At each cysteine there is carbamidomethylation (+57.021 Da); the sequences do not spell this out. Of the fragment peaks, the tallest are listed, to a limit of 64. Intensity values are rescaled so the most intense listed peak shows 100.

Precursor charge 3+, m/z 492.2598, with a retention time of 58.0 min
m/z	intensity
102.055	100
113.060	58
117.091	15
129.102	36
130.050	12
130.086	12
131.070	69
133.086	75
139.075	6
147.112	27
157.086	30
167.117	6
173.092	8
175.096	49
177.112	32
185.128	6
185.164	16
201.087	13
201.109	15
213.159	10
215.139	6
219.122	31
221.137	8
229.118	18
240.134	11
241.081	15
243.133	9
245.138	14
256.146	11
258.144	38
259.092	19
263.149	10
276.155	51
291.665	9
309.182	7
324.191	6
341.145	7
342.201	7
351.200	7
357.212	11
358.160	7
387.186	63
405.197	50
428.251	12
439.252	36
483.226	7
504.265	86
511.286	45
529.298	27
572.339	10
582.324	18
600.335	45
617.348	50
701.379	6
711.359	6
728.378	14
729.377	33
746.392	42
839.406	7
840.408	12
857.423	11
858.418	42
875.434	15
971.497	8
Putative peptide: KLDATAEELVEEK
Reliability: 99%
Mods: none | Elemental formula: C63H107N15O25 | Theoretical neutral mass: 1473.7563 Da | Error: +0.9 ppm | Backbone bonds with an ion: 10 of 12 | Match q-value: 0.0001 | Observed mass: 1473.758 Da | Order taken from the database: K1-D3
Peaks accounted for: [(147.112, "y1"), (276.155, "y2"), (405.197, "y3"), (504.265, "y4"), (617.348, "y5"), (746.392, "y6"), (875.434, "y7"), (357.212, "b3"), (428.251, "b4"), (529.298, "b5"), (600.335, "b6"), (729.377, "b7"), (858.418, "b8"), (971.497, "b9"), (129.102, "y1-18"), (130.086, "y1-17"), (258.144, "y2-18"), (387.186, "y3-18"), (728.378, "y6-18"), (857.423, "y7-18"), (511.286, "b5-18"), (256.146, "b5-18^2"), (582.324, "b6-18"), (291.665, "b6-18^2"), (711.359, "b7-18"), (840.408, "b8-18"), (572.339, "a6"), (701.379, "a7"), (173.092, "int(AT)"), (185.164, "int(LV-28)"), (201.087, "int(AE)"), (213.159, "int(LV)"), (215.139, "int(EL-28)"), (229.118, "int(LD)"), (241.081, "int(EE-18)"), (243.133, "int(EL)"), (259.092, "int(EE)"), (324.191, "int(ELV-18)"), (342.201, "int(ELV)"), (358.160, "int(VEE)"), (102.055, "immonium E")]

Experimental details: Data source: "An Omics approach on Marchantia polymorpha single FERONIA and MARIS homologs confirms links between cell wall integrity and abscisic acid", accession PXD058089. Sample species: Marchantia polymorpha. The proteins underwent trypsin digestion. Setup: Q Exactive Plus, HCD.